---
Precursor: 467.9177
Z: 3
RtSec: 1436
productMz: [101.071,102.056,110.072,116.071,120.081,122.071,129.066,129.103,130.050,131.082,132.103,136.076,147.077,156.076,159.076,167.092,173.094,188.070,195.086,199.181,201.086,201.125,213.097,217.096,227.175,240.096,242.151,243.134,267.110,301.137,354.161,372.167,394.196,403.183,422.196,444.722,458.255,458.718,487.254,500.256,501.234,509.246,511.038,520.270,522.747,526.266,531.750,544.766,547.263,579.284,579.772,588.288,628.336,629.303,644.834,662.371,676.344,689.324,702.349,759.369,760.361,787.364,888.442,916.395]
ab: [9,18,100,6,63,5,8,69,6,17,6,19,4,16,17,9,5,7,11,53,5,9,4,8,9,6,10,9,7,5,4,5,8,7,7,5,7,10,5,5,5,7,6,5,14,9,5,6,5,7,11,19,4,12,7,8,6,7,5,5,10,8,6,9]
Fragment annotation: imm(Q) at 101.071; imm(E) at 102.056; imm(H) at 110.072; y1 at 132.103; imm(Y) at 136.076; a2 at 199.181; b2 at 227.175; y2-18 at 242.151; y2-17 at 243.134; y3-17 at 372.167; y7^2+ at 444.722; y8-18^2+ at 500.256; y8^2+ at 509.246; y4 at 526.266; y9^2+ at 544.766; y10-18^2+ at 579.284; y10-17^2+ at 579.772; y10^2+ at 588.288; y11^2+ at 644.834; y5 at 689.324; y6 at 760.361; y7 at 888.442
ID: IISAEKAYHEQL (0.99)
Formula: C63H100N16O20
Precursor error: +0.9 ppm
Protein match: Tubulin alpha-8 chain (TUBA8, Q9NY65)
Organism: Homo sapiens
Measured neutral mass: 1400.731 Da
Order not shown by the fragments: H9-Q11

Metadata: Sample source (organism): Homo sapiens. A protease was not used on the sample before the peptides were measured. MS/MS acquired on Q Exactive HF.